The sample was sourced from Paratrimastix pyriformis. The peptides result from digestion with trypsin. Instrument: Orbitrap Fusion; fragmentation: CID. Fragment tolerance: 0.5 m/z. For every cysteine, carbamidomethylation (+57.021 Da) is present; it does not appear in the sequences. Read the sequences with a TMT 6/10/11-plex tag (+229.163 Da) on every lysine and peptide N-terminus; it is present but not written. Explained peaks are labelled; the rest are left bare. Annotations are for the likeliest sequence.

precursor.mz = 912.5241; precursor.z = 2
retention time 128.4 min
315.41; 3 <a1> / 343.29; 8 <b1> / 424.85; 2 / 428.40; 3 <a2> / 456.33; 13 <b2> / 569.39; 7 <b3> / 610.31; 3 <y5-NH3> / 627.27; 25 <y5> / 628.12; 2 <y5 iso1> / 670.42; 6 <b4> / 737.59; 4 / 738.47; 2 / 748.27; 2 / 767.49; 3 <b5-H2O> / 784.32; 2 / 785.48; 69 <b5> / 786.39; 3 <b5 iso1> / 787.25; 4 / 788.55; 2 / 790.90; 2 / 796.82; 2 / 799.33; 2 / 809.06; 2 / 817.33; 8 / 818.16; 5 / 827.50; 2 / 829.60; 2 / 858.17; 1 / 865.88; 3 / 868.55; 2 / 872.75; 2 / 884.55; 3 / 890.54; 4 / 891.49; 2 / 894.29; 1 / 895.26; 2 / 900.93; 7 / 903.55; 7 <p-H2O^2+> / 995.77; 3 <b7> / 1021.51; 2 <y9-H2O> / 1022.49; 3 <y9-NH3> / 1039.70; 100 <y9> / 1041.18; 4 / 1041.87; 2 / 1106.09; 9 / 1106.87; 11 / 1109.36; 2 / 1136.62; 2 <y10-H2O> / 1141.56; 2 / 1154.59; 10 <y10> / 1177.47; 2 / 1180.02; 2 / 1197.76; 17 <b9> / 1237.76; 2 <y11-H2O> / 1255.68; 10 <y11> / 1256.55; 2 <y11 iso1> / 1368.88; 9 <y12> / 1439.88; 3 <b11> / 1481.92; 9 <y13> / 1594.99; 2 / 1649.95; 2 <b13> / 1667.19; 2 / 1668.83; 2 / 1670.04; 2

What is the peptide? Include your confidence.
LILTDPLSDNQPIR (secure, 99%)

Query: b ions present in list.
b1, b2, b3, b4, b5, b7, b9, b11 and b13.